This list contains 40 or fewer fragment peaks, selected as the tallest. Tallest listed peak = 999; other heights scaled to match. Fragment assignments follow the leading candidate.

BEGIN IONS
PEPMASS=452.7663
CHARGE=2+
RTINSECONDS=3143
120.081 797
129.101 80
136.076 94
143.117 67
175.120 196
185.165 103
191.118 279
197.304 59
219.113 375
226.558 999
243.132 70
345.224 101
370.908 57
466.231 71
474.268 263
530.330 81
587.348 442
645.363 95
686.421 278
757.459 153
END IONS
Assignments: 175.120 = y(1) +R, 345.224 = y(3) +VA, 474.268 = y(4) +E, 587.348 = y(5) +L, 686.421 = y(6) +V, 757.459 = y(7) +A, 219.113 = b(2) +FA, 191.118 = a(2), 120.081 = imm. F
Candidates, best first:
1) FAVLEVAR (firm)
Chemical formula: C42H69N11O11
Monoisotopic mass: 903.5178 Da
Share of listed intensity explained: 62%
Bond coverage: 6 of 7
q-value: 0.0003
Neutral mass: 903.518 Da
Order taken from the database: V6-A7

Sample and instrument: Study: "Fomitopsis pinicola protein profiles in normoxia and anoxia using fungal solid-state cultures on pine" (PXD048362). Derived from Fomitopsis pinicola. Proteolysis was carried out with trypsin. Instrument of acquisition: Orbitrap Exploris 480.